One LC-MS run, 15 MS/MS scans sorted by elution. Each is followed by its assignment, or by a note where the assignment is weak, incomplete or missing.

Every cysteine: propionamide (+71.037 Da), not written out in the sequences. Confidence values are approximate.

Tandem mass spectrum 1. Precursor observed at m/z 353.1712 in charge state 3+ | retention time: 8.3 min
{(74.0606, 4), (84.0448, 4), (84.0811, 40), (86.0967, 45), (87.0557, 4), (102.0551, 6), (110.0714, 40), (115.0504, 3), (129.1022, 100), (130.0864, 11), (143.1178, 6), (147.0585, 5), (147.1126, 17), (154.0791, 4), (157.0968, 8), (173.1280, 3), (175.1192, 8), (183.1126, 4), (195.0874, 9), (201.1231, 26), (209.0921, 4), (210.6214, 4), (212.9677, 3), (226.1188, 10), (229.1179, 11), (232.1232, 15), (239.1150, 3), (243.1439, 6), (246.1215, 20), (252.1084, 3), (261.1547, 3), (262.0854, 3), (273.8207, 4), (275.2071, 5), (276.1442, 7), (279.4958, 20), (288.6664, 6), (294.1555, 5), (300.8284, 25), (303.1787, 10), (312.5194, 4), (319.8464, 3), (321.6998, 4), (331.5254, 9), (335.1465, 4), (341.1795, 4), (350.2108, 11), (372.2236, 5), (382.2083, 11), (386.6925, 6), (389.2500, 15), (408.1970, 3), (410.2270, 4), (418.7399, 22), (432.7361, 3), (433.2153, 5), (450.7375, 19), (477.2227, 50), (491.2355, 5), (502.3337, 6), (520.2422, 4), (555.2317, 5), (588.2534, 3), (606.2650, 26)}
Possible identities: not identified

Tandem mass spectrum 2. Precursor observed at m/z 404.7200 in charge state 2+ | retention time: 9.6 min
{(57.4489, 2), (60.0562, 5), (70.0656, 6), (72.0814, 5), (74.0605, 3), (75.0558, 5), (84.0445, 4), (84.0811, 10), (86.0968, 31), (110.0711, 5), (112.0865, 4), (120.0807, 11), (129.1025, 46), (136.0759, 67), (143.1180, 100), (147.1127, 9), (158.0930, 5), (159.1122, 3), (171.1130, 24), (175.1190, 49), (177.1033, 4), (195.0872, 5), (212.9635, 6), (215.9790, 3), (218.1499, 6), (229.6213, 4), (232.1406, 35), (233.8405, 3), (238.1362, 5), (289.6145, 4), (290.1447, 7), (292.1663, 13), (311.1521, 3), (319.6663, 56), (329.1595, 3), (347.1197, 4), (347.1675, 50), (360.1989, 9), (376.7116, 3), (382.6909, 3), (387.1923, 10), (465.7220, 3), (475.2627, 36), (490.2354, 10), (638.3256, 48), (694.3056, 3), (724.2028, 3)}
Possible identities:
  GIYKGDR: high
PTMs: none
Monoisotopic mass: 807.4239 Da
Precursor mass error: +1.9 ppm
Bond coverage: 5 of 6
Ion assignments: 143.1180 [a2], 136.0759 [immonium Y], 319.6663 [y5 2+], 347.1675 [y3], 175.1190 [y1], 638.3256 [y5], 475.2627 [y4], 86.0968 [immonium L/I], 171.1130 [b2], 292.1663 [int(YK)], 84.0811 [immonium K-NH3], 290.1447 [y2], 238.1362 [y4 2+], 158.0930 [y1-NH3], 112.0865 [immonium R-NH3], 229.6213 [y4-NH3 2+], 311.1521 [y5-NH3 2+], 329.1595 [y3-H2O]

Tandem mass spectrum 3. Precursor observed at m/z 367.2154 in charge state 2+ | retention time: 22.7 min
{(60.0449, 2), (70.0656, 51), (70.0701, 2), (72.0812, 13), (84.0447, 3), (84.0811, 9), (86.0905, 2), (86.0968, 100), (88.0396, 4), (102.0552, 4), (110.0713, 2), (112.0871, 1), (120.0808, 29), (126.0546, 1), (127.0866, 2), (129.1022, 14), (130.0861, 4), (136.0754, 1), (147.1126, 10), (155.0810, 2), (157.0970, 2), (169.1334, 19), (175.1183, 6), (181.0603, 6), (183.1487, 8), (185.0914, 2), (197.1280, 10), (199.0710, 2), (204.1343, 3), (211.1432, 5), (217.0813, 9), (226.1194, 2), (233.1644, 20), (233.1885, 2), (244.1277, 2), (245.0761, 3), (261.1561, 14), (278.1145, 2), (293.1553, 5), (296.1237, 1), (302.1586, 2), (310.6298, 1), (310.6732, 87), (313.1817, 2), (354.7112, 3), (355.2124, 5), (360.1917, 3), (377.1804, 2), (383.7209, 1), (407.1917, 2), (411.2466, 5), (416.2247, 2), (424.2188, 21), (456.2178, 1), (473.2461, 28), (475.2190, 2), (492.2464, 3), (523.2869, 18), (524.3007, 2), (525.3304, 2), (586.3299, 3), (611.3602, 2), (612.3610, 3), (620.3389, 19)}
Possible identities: unknown

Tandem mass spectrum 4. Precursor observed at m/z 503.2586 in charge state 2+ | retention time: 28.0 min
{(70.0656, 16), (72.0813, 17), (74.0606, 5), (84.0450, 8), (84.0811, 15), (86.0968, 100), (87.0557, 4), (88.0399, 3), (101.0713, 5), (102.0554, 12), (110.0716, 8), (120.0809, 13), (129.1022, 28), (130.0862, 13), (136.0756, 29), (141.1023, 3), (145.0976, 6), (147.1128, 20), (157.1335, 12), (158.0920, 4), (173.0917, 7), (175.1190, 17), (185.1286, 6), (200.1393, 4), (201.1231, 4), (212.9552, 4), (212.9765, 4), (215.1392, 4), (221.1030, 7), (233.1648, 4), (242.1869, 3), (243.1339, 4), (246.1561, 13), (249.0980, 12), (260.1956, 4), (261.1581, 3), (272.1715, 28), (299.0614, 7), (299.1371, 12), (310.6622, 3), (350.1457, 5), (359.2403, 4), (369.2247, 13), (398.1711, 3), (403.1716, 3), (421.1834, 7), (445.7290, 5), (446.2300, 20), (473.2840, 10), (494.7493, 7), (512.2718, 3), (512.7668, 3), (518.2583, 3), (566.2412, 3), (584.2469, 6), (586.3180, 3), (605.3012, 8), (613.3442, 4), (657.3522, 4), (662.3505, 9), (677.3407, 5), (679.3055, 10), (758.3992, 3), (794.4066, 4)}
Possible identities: unassigned

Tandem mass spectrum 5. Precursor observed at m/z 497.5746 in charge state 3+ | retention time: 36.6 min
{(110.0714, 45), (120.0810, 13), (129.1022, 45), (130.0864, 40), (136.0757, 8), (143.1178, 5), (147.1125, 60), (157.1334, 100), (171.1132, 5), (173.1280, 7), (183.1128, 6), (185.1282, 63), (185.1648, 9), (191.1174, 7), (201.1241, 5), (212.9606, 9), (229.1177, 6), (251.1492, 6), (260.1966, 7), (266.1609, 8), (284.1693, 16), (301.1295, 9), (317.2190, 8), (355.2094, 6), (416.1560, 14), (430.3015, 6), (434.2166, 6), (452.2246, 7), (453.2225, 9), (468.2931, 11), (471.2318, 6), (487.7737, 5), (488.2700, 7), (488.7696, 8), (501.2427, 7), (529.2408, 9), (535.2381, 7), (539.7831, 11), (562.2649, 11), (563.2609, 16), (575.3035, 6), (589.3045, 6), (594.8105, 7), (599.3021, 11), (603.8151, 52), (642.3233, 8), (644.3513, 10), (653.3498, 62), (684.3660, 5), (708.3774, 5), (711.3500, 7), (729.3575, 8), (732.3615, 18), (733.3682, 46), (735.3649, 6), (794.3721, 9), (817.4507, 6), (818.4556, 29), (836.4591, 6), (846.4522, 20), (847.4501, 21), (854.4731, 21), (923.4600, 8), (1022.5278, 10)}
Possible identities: not identified

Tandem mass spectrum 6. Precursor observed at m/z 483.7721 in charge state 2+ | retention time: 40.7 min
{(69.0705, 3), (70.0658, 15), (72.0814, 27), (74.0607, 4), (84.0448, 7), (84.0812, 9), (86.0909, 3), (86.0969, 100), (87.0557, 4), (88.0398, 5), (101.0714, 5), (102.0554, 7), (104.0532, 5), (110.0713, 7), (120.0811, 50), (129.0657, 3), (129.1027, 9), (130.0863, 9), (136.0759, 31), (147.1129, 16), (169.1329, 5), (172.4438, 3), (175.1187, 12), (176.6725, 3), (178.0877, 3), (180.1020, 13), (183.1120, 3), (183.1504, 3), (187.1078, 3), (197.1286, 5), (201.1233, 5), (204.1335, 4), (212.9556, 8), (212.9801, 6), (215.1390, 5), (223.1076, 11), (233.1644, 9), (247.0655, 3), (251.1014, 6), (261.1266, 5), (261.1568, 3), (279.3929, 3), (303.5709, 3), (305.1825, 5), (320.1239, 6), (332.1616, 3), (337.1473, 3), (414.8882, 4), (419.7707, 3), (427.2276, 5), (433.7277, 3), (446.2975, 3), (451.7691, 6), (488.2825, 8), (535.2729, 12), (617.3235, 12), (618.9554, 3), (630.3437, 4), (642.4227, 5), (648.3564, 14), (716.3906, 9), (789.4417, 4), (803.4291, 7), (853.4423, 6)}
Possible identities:
  LHVEALER: moderate
Ion assignments: 86.0969 [immonium L/I], 72.0814 [immonium V], 175.1187 [y1], 617.3235 [y5], 716.3906 [y6], 488.2825 [y4], 102.0554 [immonium E], 84.0448 [immonium E-H2O], 110.0713 [immonium H], 853.4423 [y7], 427.2276 [y7 2+]
Probable co-eluting peptide: DGFLTETGK, 2+, precursor 484.24. Ions: 147.1129 [y1], 204.1335 [y2], 305.1825 [y3], 320.1239 [b3], 535.2729 [y5], 648.3564 [y6]

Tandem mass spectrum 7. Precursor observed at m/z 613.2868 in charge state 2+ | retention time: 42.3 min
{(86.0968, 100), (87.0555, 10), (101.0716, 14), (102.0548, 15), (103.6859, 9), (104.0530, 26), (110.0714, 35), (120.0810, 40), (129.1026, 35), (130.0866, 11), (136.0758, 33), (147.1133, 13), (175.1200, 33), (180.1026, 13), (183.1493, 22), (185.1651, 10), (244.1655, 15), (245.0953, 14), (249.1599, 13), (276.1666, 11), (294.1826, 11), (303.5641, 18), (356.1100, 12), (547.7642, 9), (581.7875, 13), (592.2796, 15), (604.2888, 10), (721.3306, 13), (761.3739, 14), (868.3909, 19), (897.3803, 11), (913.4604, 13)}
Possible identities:
  KTM(ox)VCAGGDTR: low
Ion assignments: 175.1200 [y1], 104.0530 [immonium M], 721.3306 [b6], 276.1666 [y2], 604.2888 [parent-H2O 2+]

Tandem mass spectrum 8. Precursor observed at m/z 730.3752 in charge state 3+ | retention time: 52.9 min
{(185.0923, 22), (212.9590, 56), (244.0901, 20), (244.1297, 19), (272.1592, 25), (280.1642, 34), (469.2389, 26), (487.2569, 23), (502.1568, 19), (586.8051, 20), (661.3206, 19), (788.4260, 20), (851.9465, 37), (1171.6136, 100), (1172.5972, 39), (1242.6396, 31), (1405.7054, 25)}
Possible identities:
  AATSGVPSIYAPSTYAHLSPAK: low
Ion assignments: 1171.6136 [y11], 851.9465 [y16 2+], 1242.6396 [y12], 469.2389 [b6-H2O], 1405.7054 [y13], 487.2569 [b6], 185.0923 [int(PS)], 244.1297 [b3]

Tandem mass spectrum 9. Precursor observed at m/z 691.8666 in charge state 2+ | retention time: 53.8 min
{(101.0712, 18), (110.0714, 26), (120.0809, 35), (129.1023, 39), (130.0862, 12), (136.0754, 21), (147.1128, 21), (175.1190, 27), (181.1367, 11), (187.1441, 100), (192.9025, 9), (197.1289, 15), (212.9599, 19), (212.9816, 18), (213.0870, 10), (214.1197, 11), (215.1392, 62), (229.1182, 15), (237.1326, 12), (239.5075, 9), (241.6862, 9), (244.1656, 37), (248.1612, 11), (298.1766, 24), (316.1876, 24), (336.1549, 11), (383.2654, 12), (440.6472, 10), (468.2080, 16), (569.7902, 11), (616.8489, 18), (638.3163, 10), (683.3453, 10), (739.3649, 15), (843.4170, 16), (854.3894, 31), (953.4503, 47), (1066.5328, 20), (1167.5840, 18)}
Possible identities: no confident match

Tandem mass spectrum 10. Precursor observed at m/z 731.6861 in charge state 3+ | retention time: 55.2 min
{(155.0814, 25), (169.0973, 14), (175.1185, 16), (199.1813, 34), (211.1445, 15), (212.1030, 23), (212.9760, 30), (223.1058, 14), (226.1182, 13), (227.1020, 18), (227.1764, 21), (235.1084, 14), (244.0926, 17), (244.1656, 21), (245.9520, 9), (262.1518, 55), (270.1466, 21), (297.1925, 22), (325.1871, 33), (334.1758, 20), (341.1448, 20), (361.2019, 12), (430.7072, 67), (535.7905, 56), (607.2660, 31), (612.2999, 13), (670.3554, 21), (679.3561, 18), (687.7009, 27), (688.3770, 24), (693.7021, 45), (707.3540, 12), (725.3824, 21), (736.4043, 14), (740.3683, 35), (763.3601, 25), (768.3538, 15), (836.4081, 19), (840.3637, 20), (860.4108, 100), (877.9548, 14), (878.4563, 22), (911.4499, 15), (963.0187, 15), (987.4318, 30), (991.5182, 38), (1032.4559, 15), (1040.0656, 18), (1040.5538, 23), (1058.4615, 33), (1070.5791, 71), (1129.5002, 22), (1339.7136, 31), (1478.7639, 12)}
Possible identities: unknown

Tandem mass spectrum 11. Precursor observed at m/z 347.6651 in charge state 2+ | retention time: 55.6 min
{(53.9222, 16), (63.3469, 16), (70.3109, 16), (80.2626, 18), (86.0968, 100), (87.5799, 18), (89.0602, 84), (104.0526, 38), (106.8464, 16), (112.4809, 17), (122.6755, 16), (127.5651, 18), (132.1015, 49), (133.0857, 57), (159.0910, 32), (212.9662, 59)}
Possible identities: not identified

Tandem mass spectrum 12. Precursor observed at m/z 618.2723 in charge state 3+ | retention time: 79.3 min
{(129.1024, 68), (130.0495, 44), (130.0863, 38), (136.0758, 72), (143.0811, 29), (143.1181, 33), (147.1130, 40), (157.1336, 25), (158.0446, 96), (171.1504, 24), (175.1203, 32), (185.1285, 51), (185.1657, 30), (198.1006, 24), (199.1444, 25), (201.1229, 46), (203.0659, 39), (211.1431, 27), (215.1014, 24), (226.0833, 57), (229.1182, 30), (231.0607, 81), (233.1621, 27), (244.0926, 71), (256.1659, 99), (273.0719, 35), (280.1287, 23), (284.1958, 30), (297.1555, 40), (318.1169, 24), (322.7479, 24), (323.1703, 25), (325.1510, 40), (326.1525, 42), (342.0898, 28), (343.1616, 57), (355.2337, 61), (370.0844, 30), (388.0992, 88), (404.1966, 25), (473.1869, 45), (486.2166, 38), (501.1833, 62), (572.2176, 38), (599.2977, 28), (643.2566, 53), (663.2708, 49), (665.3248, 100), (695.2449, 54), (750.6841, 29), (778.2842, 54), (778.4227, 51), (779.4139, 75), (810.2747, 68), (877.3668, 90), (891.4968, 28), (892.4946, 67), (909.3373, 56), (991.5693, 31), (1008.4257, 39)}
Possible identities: no confident match

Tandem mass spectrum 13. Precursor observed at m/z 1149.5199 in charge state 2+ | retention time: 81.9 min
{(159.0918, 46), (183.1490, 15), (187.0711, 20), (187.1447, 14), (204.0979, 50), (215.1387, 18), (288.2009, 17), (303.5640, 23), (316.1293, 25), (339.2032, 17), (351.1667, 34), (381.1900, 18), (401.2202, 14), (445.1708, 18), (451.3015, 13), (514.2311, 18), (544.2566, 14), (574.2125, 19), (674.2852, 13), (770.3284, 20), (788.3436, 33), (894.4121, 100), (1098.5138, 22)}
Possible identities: unidentified

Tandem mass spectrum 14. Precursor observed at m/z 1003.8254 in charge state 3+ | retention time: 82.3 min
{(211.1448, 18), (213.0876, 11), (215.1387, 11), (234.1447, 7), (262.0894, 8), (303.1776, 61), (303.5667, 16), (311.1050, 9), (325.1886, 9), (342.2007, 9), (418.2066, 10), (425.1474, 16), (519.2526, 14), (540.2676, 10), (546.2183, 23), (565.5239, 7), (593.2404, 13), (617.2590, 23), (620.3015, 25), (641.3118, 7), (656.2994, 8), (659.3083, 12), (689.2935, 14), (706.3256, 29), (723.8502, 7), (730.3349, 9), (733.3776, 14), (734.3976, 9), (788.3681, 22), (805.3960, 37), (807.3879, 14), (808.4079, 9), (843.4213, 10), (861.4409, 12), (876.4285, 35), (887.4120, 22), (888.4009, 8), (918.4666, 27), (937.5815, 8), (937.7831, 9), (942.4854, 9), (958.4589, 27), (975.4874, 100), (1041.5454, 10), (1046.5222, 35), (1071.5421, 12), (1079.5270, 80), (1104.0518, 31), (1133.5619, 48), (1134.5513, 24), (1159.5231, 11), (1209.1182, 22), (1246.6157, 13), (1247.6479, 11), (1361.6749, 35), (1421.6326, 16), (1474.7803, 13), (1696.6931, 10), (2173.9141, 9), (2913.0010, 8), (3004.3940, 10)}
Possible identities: none found
Seems to contain ions of: YM(ox)NPAIVAPDAFDIIDLSAGGQLTTDQR, 3+, precursor 1003.50. Ions: 303.1776 [y2], 311.1050 [b2], 418.2066 [y3], 425.1474 [b3], 519.2526 [y4], 593.2404 [b5], 620.3015 [y5], 706.3256 [b6], 805.3960 [b7], 861.4409 [y7], 876.4285 [b8], 918.4666 [y8], 975.4874 [y9], 1046.5222 [y10], 1133.5619 [y11], 1421.6326 [b13]

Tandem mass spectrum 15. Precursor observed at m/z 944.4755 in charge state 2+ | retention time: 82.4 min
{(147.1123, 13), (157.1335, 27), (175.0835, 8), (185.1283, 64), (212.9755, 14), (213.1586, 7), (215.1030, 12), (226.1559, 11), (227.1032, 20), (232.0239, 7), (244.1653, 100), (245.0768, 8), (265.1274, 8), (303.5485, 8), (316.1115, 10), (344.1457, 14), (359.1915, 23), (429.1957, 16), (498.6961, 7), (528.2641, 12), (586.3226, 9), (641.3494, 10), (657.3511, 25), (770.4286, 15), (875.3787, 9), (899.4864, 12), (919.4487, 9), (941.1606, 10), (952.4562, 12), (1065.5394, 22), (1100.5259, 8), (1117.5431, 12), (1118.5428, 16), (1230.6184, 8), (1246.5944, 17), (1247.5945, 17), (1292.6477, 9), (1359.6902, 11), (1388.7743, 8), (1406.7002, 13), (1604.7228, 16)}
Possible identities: no reliable match

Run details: The sample was obtained from Bos taurus. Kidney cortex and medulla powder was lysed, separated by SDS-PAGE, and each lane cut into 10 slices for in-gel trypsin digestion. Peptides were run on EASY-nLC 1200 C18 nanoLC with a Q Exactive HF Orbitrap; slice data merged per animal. Recorded for this sample: strain: German Holstein; material: kidney cortex and medulla; medium: total mixed ration, 15% crude protein. Proteolysis was carried out with trypsin. Instrument of acquisition: Q Exactive HF.